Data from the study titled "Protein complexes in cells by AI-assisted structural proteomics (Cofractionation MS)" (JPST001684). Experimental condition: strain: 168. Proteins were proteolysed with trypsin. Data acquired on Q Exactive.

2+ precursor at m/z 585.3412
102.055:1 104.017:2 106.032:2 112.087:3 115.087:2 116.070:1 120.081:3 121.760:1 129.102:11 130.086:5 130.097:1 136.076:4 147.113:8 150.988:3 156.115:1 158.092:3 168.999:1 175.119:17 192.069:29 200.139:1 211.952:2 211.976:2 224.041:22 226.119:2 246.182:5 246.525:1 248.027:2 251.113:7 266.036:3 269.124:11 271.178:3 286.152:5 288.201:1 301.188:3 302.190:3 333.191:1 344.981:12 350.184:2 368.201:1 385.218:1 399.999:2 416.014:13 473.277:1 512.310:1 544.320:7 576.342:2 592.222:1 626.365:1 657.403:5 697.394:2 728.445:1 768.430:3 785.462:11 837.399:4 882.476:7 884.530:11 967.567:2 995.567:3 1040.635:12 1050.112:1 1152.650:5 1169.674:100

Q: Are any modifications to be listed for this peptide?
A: No.

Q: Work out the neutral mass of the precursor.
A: The calculation (m/z − 1.00728) × 2 returns 1168.668 Da.

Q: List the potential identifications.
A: ERVGAIAANIR
Conf.: 99%
Close rivals: none close

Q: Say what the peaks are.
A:
102.055: a1
112.087: immonium R-NH3
158.092: y1-NH3
175.119: y1
269.124: b2-NH3
271.178: y2-NH3
286.152: b2
288.201: y2
385.218: b3
473.277: y4
512.310: y10-NH3++
544.320: y5
576.342: prec-H2O++
626.365: b6
657.403: y6
697.394: b7
728.445: y7
768.430: b8
785.462: y8
882.476: b9
884.530: y9
967.567: a10
995.567: b10
1040.635: y10
1169.674: prec